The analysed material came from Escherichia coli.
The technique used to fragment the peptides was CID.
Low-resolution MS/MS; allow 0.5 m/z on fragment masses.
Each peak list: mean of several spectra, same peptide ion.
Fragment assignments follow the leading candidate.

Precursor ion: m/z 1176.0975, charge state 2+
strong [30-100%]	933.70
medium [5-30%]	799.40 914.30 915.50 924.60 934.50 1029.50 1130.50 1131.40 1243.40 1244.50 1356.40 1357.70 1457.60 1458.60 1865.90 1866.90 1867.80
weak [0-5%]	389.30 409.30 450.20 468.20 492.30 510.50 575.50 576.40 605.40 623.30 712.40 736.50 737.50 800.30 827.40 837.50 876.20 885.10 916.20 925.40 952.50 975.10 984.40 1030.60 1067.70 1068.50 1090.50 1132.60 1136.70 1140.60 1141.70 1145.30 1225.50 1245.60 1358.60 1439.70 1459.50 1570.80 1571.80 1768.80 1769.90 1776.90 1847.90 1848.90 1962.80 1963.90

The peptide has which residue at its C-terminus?
The residue is arginine (R).

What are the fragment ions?
575.50 y4, 712.40 y5, 799.40 y6, 914.30 y7, 1029.50 y8, 1130.50 y9, 1243.40 y10, 1356.40 y11, 1457.60 y12, 1570.80 y13, 1768.80 y15, 885.10 y15++, 1865.90 y16, 933.70 y16++, 1962.80 b18, 1439.70 y12-H2O, 1847.90 y16-H2O, 924.60 y16-H2O++, 468.20 b5-H2O, 1090.50 b11-H2O, 576.40 y4 13C, 800.30 y6 13C, 1030.60 y8 13C, 1131.40 y9 13C, 1244.50 y10 13C, 1458.60 y12 13C, 1571.80 y13 13C, 1769.90 y15 13C, 1866.90 y16 13C, 1963.90 b18 13C

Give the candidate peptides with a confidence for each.
Q[Gln->pyro-Glu]ATTTPPTLTLITDDSHWTLR
Chance of being right: 99%

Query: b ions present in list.
b18.

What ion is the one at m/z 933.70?
The m/z 933.70 peak is y16++, meaning the last 16 residues (PPTLTLITDDSHWTLR), charge 2+.